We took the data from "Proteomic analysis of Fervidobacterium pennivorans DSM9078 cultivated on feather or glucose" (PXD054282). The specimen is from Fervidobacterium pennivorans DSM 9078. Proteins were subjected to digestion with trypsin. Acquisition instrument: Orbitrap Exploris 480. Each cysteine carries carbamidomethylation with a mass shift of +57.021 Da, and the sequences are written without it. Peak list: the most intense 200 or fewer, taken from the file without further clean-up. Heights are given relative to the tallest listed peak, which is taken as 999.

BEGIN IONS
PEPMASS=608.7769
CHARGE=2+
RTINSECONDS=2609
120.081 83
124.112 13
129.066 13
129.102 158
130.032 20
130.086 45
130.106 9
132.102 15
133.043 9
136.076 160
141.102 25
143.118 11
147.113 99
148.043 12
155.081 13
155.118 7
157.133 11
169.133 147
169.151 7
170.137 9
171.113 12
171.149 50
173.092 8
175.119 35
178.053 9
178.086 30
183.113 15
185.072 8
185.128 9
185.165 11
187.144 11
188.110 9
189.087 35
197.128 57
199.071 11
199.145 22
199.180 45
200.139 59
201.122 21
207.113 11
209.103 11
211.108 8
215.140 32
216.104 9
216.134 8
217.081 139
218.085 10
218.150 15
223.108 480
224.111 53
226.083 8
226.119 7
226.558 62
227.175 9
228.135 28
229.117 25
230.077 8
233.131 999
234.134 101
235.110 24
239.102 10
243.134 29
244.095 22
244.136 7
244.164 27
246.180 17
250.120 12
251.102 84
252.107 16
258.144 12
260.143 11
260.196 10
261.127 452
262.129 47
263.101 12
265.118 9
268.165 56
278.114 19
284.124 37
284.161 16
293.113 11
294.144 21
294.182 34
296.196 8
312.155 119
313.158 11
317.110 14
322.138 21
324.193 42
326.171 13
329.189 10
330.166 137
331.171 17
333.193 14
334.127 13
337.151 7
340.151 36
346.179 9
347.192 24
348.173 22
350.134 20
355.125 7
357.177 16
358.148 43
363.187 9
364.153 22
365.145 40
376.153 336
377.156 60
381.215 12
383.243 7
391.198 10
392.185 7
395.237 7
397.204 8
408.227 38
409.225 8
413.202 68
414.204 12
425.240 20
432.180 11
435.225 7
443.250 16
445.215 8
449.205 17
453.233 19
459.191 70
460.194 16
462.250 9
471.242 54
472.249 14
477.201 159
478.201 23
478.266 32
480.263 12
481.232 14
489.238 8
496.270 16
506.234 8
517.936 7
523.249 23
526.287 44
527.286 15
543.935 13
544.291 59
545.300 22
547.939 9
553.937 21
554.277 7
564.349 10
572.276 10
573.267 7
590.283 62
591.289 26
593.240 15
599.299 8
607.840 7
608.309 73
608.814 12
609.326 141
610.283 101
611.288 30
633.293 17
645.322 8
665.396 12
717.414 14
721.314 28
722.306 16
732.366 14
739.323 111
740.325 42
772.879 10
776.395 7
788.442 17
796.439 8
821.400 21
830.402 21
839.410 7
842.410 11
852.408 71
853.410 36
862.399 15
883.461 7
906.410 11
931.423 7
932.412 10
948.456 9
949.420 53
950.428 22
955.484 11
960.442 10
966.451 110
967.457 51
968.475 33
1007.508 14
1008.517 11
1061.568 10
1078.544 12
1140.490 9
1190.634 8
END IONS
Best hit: SYNLESDNFK
P(correct): 99%
Modifications: none
Calculated mass: 1215.5408 Da
Error: -1.3 ppm
Backbone bonds with an ion: 7 of 9
From protein: Phosphohydrolase (Ferpe_1640, H9UDV5)
Location: 263-272
Order not fixed by the main ion series: S1-Y2, E5-S6
Explained peaks:
147.11: y1+ +K
294.18: y2+ +F
408.23: y3+ +N
523.25: y4+ +D
739.32: y6+ +ES
852.41: y7+ +L
966.45: y8+ +N
251.10: b2+ +SY
365.15: b3+ +N
129.10: y1-H2O+
130.09: y1-NH3+
391.20: y3-NH3+
721.31: y6-H2O+
949.42: y8-NH3+
223.11: a2+
337.15: a3+
312.16: internal LES-H2O
317.11: internal SDN
330.17: internal LES
357.18: internal NLE
120.08: immonium F
136.08: immonium Y
130.11: y1-H2O+ iso1
224.11: a2+ iso1
252.11: b2+ iso1
313.16: internal LES-H2O iso1
331.17: internal LES iso1
740.33: y6+ iso1
853.41: y7+ iso1
950.43: y8-NH3+ iso1
967.46: y8+ iso1